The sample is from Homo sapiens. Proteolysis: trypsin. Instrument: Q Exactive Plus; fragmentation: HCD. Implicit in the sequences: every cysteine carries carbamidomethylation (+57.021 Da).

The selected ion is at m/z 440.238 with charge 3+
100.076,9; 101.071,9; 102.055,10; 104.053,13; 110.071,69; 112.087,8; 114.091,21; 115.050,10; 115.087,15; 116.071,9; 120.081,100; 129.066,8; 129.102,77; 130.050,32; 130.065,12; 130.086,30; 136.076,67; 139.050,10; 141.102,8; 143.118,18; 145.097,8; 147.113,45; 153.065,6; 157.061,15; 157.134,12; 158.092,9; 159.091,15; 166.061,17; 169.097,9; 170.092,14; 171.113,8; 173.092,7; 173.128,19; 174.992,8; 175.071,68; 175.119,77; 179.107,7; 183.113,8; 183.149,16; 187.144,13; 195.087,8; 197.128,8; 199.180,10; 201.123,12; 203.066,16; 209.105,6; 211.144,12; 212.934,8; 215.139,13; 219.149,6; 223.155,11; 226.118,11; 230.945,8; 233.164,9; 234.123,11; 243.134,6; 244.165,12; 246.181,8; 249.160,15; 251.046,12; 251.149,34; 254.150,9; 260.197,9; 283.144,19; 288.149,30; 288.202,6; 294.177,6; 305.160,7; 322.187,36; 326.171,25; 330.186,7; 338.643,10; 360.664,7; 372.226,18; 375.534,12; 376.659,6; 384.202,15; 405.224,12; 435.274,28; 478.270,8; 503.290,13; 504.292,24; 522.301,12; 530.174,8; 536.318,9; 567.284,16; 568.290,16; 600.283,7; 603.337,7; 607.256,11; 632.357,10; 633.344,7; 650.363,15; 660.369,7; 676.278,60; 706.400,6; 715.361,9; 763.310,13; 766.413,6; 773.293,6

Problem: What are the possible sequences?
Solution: LHATVM(ox)NTLFR
Probability correct: 99%

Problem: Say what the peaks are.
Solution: 104.053 (M immonium); 110.071 (H immonium); 112.087 (R-NH3 immonium); 120.081 (F immonium); 158.092 (y1-NH3); 175.119 (y1); 223.155 (a2); 251.149 (b2); 305.160 (y2-NH3); 322.187 (b3); 326.171 (b6-H2O++); 405.224 (b4-H2O); 435.274 (y3); 504.292 (b5-H2O); 522.301 (b5); 536.318 (y4); 650.363 (y5)

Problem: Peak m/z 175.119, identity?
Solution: The signal at m/z 175.119 is annotated y1: the last residue (R), charge 1+.